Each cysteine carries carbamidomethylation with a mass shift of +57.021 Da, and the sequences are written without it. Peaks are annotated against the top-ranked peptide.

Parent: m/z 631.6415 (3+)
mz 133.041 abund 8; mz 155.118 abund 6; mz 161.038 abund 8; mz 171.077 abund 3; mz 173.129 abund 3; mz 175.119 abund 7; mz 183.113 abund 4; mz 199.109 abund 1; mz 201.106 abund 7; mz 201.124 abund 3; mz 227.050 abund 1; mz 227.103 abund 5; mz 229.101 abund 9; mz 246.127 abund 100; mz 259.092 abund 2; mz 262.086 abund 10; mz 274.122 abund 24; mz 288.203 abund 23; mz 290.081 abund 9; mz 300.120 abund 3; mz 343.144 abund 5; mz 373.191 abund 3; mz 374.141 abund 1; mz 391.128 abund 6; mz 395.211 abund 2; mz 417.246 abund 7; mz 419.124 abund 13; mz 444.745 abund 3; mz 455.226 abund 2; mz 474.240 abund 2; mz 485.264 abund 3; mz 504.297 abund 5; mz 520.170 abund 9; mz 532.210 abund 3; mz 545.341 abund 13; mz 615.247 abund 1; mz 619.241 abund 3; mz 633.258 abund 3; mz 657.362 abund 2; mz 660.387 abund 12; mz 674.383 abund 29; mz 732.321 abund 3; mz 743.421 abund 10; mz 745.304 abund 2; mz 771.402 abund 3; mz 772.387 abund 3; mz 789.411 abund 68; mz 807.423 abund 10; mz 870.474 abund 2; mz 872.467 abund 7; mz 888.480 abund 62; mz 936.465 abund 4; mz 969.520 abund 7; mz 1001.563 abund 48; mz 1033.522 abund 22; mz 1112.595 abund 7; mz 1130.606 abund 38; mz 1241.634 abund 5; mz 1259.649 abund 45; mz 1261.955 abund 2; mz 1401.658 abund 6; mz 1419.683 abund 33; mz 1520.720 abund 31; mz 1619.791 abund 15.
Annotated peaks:
| m/z | ion |
|---|---|
| 133.04 | a_1+ |
| 173.13 | int(VT-CO) |
| 175.12 | y_1+ |
| 183.11 | int(VT-H2O) |
| 201.12 | int(VT) |
| 246.13 | a_2+ |
| 259.09 | int(EE) |
| 262.09 | int(TC) |
| 274.12 | b_2+ |
| 288.20 | y_2+ |
| 290.08 | int(CE) |
| 373.19 | b_3+ |
| 391.13 | int(TCE) |
| 395.21 | y_6++ |
| 417.25 | y_3+ |
| 419.12 | int(CEE) |
| 444.75 | y_7++ |
| 474.24 | b_4+ |
| 520.17 | int(TCEE) |
| 532.21 | int(CEEL) |
| 545.34 | y_4+ |
| 657.36 | y_5-NH3+ |
| 674.38 | y_5+ |
| 745.30 | b_6-H2O+ |
| 771.40 | y_6-H2O+ |
| 772.39 | y_6-NH3+ |
| 789.41 | y_6+ |
| 870.47 | y_7-H2O+ |
| 888.48 | y_7+ |
| 1001.56 | y_8+ |
| 1112.60 | y_9-H2O+ |
| 1130.61 | y_9+ |
| 1241.63 | y_10-H2O+ |
| 1259.65 | y_10+ |
| 1401.66 | y_11-H2O+ |
| 1419.68 | y_11+ |
| 1520.72 | y_12+ |
| 1619.79 | y_13+ |
Best match: CIVTCEELVDEKEIR (99%)
Elemental formula: C78H133N21O29S2
Mass error: +0.4 ppm
Explained intensity: 82%
Cleavages seen: 13 of 14
Residues whose order the peaks leave open: C1-I2

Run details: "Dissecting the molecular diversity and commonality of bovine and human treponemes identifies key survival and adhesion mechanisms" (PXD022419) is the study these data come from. Sample details: organism: Treponema phagedenis; material: cell pellet. The protein sample was treated with trypsin for digestion. Recorded on Q Exactive.